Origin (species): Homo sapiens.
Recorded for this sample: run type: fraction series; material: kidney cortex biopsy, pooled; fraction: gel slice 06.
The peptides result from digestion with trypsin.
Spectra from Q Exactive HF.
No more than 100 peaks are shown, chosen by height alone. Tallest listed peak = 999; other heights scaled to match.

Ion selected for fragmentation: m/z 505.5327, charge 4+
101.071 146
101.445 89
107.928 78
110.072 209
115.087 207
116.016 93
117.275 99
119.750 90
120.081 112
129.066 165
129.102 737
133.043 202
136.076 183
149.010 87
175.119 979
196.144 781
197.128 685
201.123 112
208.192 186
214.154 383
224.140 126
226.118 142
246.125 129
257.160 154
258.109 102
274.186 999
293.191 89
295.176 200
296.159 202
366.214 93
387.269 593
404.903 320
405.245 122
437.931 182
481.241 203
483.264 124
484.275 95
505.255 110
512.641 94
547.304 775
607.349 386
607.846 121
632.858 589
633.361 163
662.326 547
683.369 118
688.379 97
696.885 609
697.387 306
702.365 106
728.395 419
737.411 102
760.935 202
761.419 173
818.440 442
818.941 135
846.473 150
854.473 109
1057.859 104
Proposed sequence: QIAADKQYK[Trimethyl]GIVDC[Carbamidomethyl]IVR, probability 80%
Precursor neutral mass: 2018.102 Da
Fragment assignments: 175.119 y1; 274.186 y2; 387.269 y3; 547.304 y4; 662.326 y5; 632.858 y10++; 696.885 y11++; 760.935 y12++; 818.440 y13++; 257.160 y2-NH3; 688.379 y11-NH3++; 224.140 b2-H2O; 295.176 b3-H2O; 296.159 b3-NH3; 366.214 b4-H2O; 481.241 b5-H2O; 728.395 b13-NH3++; 101.071 a1; 214.154 a2; 258.109 int AAD; 133.043 immonium C(cam); 136.076 immonium Y; 633.361 y10++ isotope; 697.387 y11++ isotope; 818.941 y13++ isotope